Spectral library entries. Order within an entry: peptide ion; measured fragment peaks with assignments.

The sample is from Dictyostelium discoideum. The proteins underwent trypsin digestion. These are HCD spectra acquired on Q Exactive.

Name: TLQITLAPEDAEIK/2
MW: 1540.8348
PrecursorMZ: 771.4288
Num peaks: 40
120.082 226
129.066 51
129.103 398 y1-H2O
130.087 90 y1-NH3
147.113 157 y1
187.145 809 a2
197.129 157 b2-H2O
214.156 231 int(LQ-CO)
215.140 461 b2
227.103 165 int(PE)
242.151 295 int(LQ)
260.198 120 y2
310.213 77
316.112 72
325.189 181 b3-H2O
326.173 114 b3-NH3
342.130 227 int(PED)
343.199 655 b3
393.251 94
411.262 91
413.170 164 int(APED)
438.275 96 b4-H2O
460.279 159 y4
514.217 84
539.319 97 b5-H2O
542.211 350 int(PEDAE)
575.307 87 y5
613.249 150
627.138 50
655.274 145
678.345 133
726.330 81
749.385 86
801.401 999 y7
857.432 84
872.439 557 y8
985.524 259 y9
1086.573 580 y10
1199.653 177 y11
1200.655 200 y11 isotope
ID confidence: secure

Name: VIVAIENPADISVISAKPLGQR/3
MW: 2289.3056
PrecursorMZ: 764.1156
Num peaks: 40
159.092 121
171.114 136 int(VA)
185.166 933 a2
201.124 112 int(IS)
213.161 999 b2
244.094 146 int(EN)
273.136 260
284.125 508 int(PAD)
284.197 242 int(IVA)
312.229 447 b3
369.215 127
383.266 378 b4
397.209 112 int(PADI)
398.168 202 int(NPAD)
413.184 185
570.339 696 y5
634.889 123 y12²⁺
678.344 379
698.433 218 y6
749.380 301
769.470 187 y7
776.449 697 y15²⁺
776.949 767 y15²⁺ isotope
833.473 213 y16²⁺
856.504 710 y8
897.992 190 y17²⁺
954.527 133 y18²⁺
955.042 165
969.587 623 y9
990.550 177
991.479 137
1039.603 138
1040.079 188
1068.658 309 y10
1155.693 776 y11
1268.779 236 y12
1383.788 206 y13
1384.804 230
1551.892 256 y15
1552.897 324 y15 isotope
ID confidence: secure